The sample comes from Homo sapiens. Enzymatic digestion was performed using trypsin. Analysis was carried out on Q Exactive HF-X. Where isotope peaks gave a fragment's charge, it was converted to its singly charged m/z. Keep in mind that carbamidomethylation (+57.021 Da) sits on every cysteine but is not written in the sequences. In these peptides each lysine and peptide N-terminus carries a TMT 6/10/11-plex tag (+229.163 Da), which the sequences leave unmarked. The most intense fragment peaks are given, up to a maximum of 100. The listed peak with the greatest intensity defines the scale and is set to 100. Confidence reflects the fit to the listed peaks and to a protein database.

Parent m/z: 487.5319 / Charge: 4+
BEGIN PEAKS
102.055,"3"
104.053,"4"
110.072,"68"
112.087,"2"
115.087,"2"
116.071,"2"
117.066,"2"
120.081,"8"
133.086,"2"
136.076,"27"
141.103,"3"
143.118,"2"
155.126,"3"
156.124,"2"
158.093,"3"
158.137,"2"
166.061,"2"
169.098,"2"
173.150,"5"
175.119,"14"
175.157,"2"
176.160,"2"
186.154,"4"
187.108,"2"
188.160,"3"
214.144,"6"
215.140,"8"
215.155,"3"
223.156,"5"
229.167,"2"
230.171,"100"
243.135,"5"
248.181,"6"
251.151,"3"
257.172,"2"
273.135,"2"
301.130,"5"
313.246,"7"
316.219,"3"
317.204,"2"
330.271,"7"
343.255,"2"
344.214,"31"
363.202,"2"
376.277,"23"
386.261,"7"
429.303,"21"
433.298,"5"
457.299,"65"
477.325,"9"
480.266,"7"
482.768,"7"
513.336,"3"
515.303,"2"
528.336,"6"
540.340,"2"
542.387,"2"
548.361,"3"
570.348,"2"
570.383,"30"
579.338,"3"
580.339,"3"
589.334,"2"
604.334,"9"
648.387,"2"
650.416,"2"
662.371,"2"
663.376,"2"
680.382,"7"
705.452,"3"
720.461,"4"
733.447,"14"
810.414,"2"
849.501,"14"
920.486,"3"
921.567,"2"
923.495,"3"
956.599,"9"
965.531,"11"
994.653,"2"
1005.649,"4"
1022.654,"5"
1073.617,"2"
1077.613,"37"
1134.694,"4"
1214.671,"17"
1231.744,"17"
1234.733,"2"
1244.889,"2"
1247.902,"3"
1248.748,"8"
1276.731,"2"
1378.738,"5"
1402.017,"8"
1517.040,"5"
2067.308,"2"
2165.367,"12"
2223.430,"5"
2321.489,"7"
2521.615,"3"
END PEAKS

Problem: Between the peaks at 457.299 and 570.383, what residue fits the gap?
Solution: Peak-to-peak difference 113.084; matches leucine or isoleucine (L/I), residue mass 113.084.

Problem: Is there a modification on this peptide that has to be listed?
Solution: The answer is no.

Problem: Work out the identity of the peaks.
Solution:
175.12,y1
363.20,y3
720.46,y4
849.50,y5
482.77,y6++
1077.61,y7
1214.67,y8
344.21,b1
457.30,b2
570.38,b3
733.45,b4
158.09,y1-NH3
316.22,a1
429.30,a2
542.39,a3
705.45,a4
223.16,internal-HL-CO
251.15,internal-HL
273.14,internal-YH-CO
301.13,internal-YH
102.06,Imm-E
110.07,Imm-H
112.09,Imm-R-NH3
136.08,Imm-Y
230.17,whole tag

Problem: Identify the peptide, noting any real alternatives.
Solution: NILYHLDEKTSR
Estimated confidence: 0.99

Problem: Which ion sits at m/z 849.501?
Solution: The ion y5 gives the peak at m/z 849.501; it corresponds to the last 5 residues (EKTSR), charge 1+.

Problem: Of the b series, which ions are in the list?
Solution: b1, b2, b3 and b4.

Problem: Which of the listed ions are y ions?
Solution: y1, y3, y4, y5, y6, y7 and y8.